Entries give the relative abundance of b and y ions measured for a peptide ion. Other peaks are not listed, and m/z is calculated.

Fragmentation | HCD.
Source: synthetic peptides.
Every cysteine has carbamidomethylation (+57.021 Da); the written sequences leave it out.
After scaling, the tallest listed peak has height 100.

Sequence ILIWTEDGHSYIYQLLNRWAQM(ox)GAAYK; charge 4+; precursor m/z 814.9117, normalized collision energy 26
-----
[1366.150,7] "y23^2+"
[1315.632,6] "b11"
[1251.105,4] "y21^2+"
[1193.592,4] "y20^2+"
[1165.081,3] "y19^2+"
[1096.552,7] "y18^2+"
[1065.536,1] "b9"
[1053.036,6] "y17^2+"
[1048.518,17] "y26^3+"
[1010.824,88] "y25^3+"
[973.129,90] "y24^3+"
[971.504,6] "y16^2+"
[914.962,11] "y15^2+"
[911.103,56] "y23^3+"
[877.420,11] "y22^3+"
[834.406,7] "y21^3+"
[833.430,7] "y14^2+"
[796.393,6] "b13^2+"
[796.064,4] "y20^3+"
[784.366,1] "y7"
[769.401,7] "y13^2+"
[712.859,7] "y12^2+"
[656.307,4] "y6"
[526.339,3] "b4"
[509.272,1] "y5"
[381.213,3] "y3"
[340.259,14] "b3"
[310.176,6] "y2"
[227.175,100] "b2"
[147.113,6] "y1"
-----

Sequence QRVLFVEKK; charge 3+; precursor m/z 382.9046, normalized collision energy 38
-----
[872.499,2] "b7"
[743.456,1] "b6"
[650.387,8] "y5"
[644.388,23] "b5"
[503.319,26] "y4"
[497.319,75] "b4"
[404.250,22] "y3"
[384.235,81] "b3"
[285.167,100] "b2"
[275.208,55] "y2"
[252.163,1] "y4^2+"
[249.163,1] "b4^2+"
[192.621,2] "b3^2+"
[147.113,36] "y1"
[143.087,5] "b2^2+"
-----

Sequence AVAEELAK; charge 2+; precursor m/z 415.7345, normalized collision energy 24
-----
[759.425,3] "y7"
[660.356,100] "y6"
[589.319,9] "y5"
[460.277,5] "y4"
[380.216,4] "y7^2+"
[331.234,3] "y3"
[330.682,2] "y6^2+"
[242.150,2] "b3"
[218.150,3] "y2"
[171.113,25] "b2"
[147.113,1] "y1"
-----

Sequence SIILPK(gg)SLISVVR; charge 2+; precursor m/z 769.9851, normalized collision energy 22
-----
[1364.851,2] "b12"
[1338.847,3] "y11"
[1265.783,1] "b11"
[1225.763,18] "y10"
[1166.714,1] "b10"
[1112.679,85] "y9"
[1079.682,4] "b9"
[1015.626,3] "y8"
[966.598,1] "b8"
[853.514,1] "b7"
[773.488,6] "y7"
[766.482,2] "b6"
[686.456,2] "y6"
[669.927,28] "y11^2+"
[613.385,97] "y10^2+"
[573.372,3] "y5"
[556.843,100] "y9^2+"
[524.344,1] "b5"
[460.288,9] "y4"
[427.292,25] "b4"
[373.256,2] "y3"
[314.207,46] "b3"
[274.187,3] "y2"
[201.123,10] "b2"
[175.119,4] "y1"
-----